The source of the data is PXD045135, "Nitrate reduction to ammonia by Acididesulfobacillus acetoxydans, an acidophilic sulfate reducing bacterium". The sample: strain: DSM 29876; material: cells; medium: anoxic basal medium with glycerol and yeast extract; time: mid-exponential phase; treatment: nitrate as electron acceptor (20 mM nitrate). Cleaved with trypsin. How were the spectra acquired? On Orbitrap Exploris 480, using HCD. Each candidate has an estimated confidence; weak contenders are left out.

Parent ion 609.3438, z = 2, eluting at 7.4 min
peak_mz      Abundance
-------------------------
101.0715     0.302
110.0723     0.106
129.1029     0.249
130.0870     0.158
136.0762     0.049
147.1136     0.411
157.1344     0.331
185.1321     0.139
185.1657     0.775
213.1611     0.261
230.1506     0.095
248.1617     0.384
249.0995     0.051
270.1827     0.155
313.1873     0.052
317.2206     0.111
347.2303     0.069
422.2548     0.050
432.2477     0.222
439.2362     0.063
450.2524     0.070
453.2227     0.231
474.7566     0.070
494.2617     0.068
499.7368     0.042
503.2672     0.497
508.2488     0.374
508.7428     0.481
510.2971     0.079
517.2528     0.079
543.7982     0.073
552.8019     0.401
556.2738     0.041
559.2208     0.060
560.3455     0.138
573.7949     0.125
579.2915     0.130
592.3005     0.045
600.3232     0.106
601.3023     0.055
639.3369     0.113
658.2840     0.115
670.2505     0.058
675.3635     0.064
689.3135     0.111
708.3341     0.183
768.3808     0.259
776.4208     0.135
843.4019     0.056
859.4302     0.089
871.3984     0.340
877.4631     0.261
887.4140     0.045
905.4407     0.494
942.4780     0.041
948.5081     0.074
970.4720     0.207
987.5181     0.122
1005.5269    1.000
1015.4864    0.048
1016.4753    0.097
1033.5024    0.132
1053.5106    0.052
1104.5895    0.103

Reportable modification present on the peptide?
Yes. Modification list: deamidation on N9.

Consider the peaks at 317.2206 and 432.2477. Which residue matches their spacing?
Difference 115.0271, in line with asparagine (N) with deamidation (residue mass 115.0269).

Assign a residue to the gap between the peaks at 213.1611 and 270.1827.
The residue mass of glycine (G) is 57.0215, which matches the gap of 57.0216.

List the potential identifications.
IVGATTDKN[+0.9840]GLK
Match probability: 99%
Other candidates: none

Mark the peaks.
y10 = 1005.5269; a2 = 185.1657; y10 2+ = 503.2672; y1 = 147.1136; y11 2+ = 552.8019; y8 = 877.4631; b2 = 213.1611; y1-H2O = 129.1029; y4 = 432.2477; y1-NH3 = 130.0870; b3 = 270.1827; y5 = 560.3455; y7 = 776.4208; y10-H2O = 987.5181; y3 = 317.2206; y11 = 1104.5895; y9 = 948.5081; y11-H2O 2+ = 543.7982; y9 2+ = 474.7566; y10-H2O 2+ = 494.2617; y8 2+ = 439.2362

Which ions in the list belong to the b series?
b2 and b3.